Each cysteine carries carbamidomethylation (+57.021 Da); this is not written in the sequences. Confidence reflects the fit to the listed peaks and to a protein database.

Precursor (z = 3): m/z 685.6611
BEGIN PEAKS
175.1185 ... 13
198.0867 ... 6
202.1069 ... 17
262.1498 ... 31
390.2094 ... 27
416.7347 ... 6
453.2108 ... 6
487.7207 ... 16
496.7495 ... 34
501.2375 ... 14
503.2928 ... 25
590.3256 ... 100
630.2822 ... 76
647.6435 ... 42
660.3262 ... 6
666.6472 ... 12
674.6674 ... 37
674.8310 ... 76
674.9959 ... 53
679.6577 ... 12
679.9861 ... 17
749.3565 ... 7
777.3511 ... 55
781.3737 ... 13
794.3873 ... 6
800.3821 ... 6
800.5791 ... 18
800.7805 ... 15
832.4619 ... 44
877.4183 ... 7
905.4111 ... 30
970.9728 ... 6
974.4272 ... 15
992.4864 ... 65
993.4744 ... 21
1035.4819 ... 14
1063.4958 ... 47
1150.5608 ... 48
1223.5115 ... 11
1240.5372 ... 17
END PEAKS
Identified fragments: y1 at 175.1185; y2 at 262.1498; y3 at 390.2094; y4 at 503.2928; y5 at 590.3256; y6 at 832.4619; y6^2 at 416.7347; y7 at 992.4864; y7^2 at 496.7495; y9 at 1150.5608; b4 at 501.2375; b5 at 630.2822; b6 at 777.3511; b7 at 905.4111; b7^2 at 453.2108; b10 at 1223.5115; b8-18 at 974.4272; b8-18^2 at 487.7207; a6 at 749.3565; a7 at 877.4183; parent-18^3 at 679.6577; parent-17^3 at 679.9861
Best match: DRTQEFQSACK[GG]SLQSR (0.99)
PTMs: a diglycine remnant of ubiquitin on K11 | Formula: C82H135N29O31S | Calculated monoisotopic mass: 2053.9599 Da | Share of listed intensity explained: 61% | Backbone bonds with an ion: 11 of 15 | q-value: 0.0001 | Observed mass: 2053.961 Da

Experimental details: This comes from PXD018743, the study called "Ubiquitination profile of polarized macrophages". The analysed material came from Mus musculus. The sample: material: macrophages; treatment: vehicle (PBS); extract: K-ε-GG ubiquitin remnant peptide enrichment. The proteins were cleaved with trypsin. MS instrument: Q Exactive | fragmentation: HCD.